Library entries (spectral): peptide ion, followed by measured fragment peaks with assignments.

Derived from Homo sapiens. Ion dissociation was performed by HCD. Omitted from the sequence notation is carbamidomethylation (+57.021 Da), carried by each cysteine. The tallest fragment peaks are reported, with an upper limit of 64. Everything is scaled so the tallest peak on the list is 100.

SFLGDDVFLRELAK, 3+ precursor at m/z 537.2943
120.081 26 immonium F
127.051 1
129.103 11 y1-H2O
130.087 10 y1-NH3
136.076 3
144.081 4
147.113 14 y1
162.092 8
171.113 3 internal-LG
173.057 2 internal-GD
187.108 3
200.140 2 y2-H2O
201.124 2 y2-NH3
207.114 100 a2
218.151 10 y2
233.166 4 internal-FL-CO
235.109 23 b2
261.161 1 internal-FL
286.142 2 internal-LGD
288.083 8 internal-GDD
331.236 2 y3
341.148 2
359.158 3
387.152 3 internal-GDDV
401.168 4 internal-LGDD
438.770 2 y7++
472.245 1
488.305 6 y8++
545.819 8 y9++
565.815 2
603.332 4 y10++
616.380 4 y5
631.843 25 y11++
688.385 25 y12++
729.463 5 y6
748.432 2
859.509 2 y7-NH3
876.534 13 y7
916.488 2
932.455 2
975.601 3 y8
1017.545 3
1045.537 4
1090.623 2 y9
1116.571 3
1131.619 1
1158.612 2
1229.654 4
1262.671 2 y11
Confidence: 0.99

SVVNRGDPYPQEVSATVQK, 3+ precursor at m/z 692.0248
101.072 6 immonium Q
102.056 4 immonium E
110.071 12
115.087 11
116.071 4
120.081 16
129.102 17 y1-H2O
130.086 5 y1-NH3
136.076 32 immonium Y
147.113 21 y1
159.113 28 a2
173.129 4 internal-TV-CO
187.108 12 b2
198.124 5 internal-PQ-CO
201.123 4 internal-TV
209.104 5
226.118 32 internal-PQ
233.128 6 internal-PY-CO
235.107 20
257.161 4 y2-H2O
258.144 5 y2-NH3
261.123 5 internal-PY
263.103 4
276.134 6
277.156 4
338.133 5
347.181 4
355.161 26 internal-PQE
364.691 4 b7++
374.240 4 y3
392.146 5
454.228 14 internal-PQEV
475.287 7 y4
480.746 18
535.277 7 y10-NH3++
542.265 5
543.794 60 y10++
546.321 6 y5
548.777 4
556.316 5 b5
574.230 4
633.358 26 y6
651.986 4
656.346 4
710.349 4 b7-H2O
713.343 4
728.369 56 b7
732.423 27 y7
752.392 5
779.106 4
823.385 5
825.416 21 b8
861.463 34 y8
879.343 5
944.481 6 y17++
945.475 12
960.489 31 a9
961.478 17
988.486 100 b9
992.430 4
1086.578 38 y10
1121.491 4
1124.527 4
1949.155 4
Confidence: 0.99

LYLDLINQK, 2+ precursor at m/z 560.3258
119.049 2
120.081 2
129.103 4 y1-H2O
130.087 2 y1-NH3
132.077 2
136.076 79 immonium Y
147.113 3 y1
183.113 1
199.181 2 internal-LI-CO
201.124 4 internal-LD-CO
226.083 2
227.176 2 internal-LI
228.134 2 internal-IN
229.119 7 internal-LD
239.150 2
240.135 1
243.109 7 internal-NQ
244.165 1
249.160 100 a2
257.161 5 y2-H2O
258.145 8 y2-NH3
275.172 7 y2
277.155 35 b2
314.207 1
327.167 2
337.152 2
341.218 2 internal-LIN
342.203 14 internal-LDL
345.219 1
354.178 4
355.160 6
356.193 2 internal-INQ
372.188 13 y3-NH3
389.215 35 y3
392.182 7 internal-YLD
409.282 1
427.290 2
455.286 4 internal-LDLI
456.241 2
477.271 2 a4
485.272 3 y4-NH3
502.299 16 y4
505.267 5 b4
567.279 1
569.331 2
584.303 4
590.354 2 a5
598.355 2 y5-NH3
615.384 27 y5
618.351 2 b5
659.369 1
680.364 1
697.393 3
712.412 1
713.381 3 y6-NH3
721.386 1
730.410 40 y6
737.427 1
825.477 1 y7-H2O
826.467 5 y7-NH3
843.493 68 y7
957.354 2
989.530 1 y8-NH3
1006.559 14 y8
Confidence: 0.99

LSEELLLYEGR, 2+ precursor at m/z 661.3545
120.081 37
129.102 13
131.227 5
132.974 5
136.076 40 immonium Y
167.093 10
173.129 12 a2
175.119 41 y1
178.061 11
185.129 8
195.088 59
201.124 15 b2
203.066 8
217.083 13 internal-SE
225.643 7
232.141 19 y2
244.209 6
249.162 12 internal-LY-CO
254.182 7
259.093 9 internal-EE
277.156 10 internal-LY
312.156 16 b3-H2O
316.152 32
336.261 7
346.124 16 internal-SEE
361.183 14 y3
372.183 13
373.257 11
389.215 19
459.209 10 b4
524.248 64 y4
572.295 12 b5
604.483 8
637.336 86 y5
659.463 10
730.411 45
750.417 100 y6
812.403 12
812.915 19
843.492 47
863.496 49 y7
885.417 11
893.946 31
992.543 36 y8
1006.569 37
1121.574 19
1209.629 13
Confidence: 0.99

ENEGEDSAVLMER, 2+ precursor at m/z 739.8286
120.082 8
129.102 23
175.119 13 y1
179.093 10
218.150 13
226.083 51 b2-H2O
233.167 13
244.095 22 b2
261.157 15
304.163 14 y2
412.148 13 b4-H2O
430.235 15
435.201 51 y3
511.303 17
548.286 100 y4
563.997 12
602.301 13
647.355 21 y5
718.402 19 y6
722.391 15
731.824 16
734.279 18
734.616 18
805.424 61 y7
807.437 17
920.452 62 y8
1106.522 81 y10
1153.006 18
1235.565 27 y11
Confidence: 0.99

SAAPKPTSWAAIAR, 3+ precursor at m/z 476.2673
114.067 4
115.088 6 internal-AA-CO
129.103 43
130.066 24
131.082 69 a2
132.081 9
141.103 8 internal-AP-CO
143.082 3 internal-AA
157.098 3
157.135 7 internal-AI-CO
158.093 7 y1-NH3
159.078 65 b2
159.093 54 immonium W
169.098 6 internal-AP
170.061 7
171.114 4 internal-PT-CO
175.120 34 y1
185.093 16
185.129 5 internal-AI
187.088 4
199.109 5 internal-PT
226.156 40 internal-PK
229.131 17 y2-NH3
230.114 12 b3
246.157 20 y2
256.167 5 internal-AAI
263.140 4
268.131 6 internal-PTS-H2O
274.120 4 internal-SW
286.141 3 internal-PTS
297.194 8 internal-APK
335.690 4 y6-NH3++
342.215 5 y3-NH3
349.189 5
359.242 37 y3
413.253 5 y4-NH3
430.280 100 y4
442.232 4
472.222 9 internal-PTSW
484.294 3 y5-NH3
486.770 3 y9++
493.279 5
495.295 4
501.317 100 y5
511.291 20 internal-PKPTS
550.818 4 y10++
564.319 4
582.326 9
635.361 3 b7-H2O
639.351 7
653.362 3 b7
669.378 4
679.362 4
687.399 15 y6
697.370 17 internal-PKPTSW
722.387 5 b8-H2O
740.401 9 b8
768.409 9
774.430 12 y7
839.449 3
875.477 7 y8
926.477 3 b9
954.520 8 y9-H2O
972.532 88 y9
Confidence: 0.99